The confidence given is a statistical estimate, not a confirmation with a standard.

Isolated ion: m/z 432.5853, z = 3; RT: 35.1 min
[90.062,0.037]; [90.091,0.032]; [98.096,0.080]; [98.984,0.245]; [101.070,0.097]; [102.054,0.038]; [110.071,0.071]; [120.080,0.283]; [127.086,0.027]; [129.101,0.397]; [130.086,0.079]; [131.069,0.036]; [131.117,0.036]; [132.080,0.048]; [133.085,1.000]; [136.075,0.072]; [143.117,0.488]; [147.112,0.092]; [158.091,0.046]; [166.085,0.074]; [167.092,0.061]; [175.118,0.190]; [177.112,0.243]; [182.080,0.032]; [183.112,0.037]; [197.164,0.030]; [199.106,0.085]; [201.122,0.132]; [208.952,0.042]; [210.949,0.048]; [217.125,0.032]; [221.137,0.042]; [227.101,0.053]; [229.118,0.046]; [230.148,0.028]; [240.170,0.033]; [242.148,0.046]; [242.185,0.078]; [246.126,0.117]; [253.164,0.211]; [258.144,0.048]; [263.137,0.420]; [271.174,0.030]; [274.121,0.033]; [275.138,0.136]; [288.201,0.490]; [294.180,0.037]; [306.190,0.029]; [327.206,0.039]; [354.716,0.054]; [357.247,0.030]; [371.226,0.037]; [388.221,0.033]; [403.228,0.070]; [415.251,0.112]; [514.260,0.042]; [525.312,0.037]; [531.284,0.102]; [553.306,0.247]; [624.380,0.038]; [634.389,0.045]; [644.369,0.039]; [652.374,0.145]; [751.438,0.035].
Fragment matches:
* 175.118 = y1 +R
* 288.201 = y2 +L
* 531.284 = y4 +E[Carbamidomethyl]G
* 644.369 = y5 +L
* 553.306 = b5
* 652.374 = b6 +V
* 158.091 = y1-NH3
* 271.174 = y2-NH3
* 514.260 = y4-NH3
* 102.054 = a1
* 525.312 = a5
* 624.380 = a6
Hits:
- ELPRGVLE[Carbamidomethyl]GLR (more likely than not, 65%)
Measured neutral mass: 1294.734 Da

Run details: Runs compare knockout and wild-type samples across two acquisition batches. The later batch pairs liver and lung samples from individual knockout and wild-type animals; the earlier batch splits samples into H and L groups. Peptides were generated by digestion with trypsin. The experiment used HCD for fragmentation.